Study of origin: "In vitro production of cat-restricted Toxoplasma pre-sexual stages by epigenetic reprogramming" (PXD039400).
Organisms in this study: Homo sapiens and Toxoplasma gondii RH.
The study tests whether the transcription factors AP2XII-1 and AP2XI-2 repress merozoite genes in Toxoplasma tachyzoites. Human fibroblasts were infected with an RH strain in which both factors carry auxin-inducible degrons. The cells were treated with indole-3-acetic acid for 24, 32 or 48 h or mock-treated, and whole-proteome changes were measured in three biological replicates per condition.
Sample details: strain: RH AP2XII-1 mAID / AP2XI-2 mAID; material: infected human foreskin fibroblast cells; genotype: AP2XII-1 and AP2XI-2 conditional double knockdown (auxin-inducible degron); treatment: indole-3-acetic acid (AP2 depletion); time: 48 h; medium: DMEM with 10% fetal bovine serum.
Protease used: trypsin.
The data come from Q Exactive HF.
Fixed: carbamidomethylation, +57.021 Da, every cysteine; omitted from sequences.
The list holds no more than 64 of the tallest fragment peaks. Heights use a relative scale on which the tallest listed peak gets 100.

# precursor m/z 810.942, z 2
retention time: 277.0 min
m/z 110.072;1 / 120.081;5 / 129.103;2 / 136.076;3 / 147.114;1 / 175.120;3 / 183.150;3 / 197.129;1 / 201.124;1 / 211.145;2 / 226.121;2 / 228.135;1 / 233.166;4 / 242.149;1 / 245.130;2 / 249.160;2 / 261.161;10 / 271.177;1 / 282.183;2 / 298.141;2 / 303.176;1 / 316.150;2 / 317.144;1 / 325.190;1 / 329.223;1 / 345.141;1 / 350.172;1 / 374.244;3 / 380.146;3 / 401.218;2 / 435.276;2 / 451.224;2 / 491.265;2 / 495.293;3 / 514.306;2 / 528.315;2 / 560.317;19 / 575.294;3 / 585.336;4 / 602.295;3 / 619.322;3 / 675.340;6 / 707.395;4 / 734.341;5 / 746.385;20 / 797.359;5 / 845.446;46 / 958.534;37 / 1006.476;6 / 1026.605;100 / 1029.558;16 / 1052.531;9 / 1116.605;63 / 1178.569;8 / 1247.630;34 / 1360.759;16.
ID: LFLMSAIVADSANLR (prob. 99%)
Calculated mass: 1619.8705 Da | Intensity explained: 56% | Bonds covered: 10 of 14 | Precursor neutral mass: 1619.869 Da
Interpreted peaks:
  120.081 Imm-F
  175.120 y_1
  228.135 NL internal
  233.166 a_2
  245.130 LM internal
  261.161 b_2
  271.177 y_2-NH3
  345.141 ADSA internal
  374.244 b_3
  560.317 y_5
  675.340 y_6
  746.385 y_7
  845.446 y_8
  958.534 y_9
  1029.558 y_10
  1116.605 y_11
  1247.630 y_12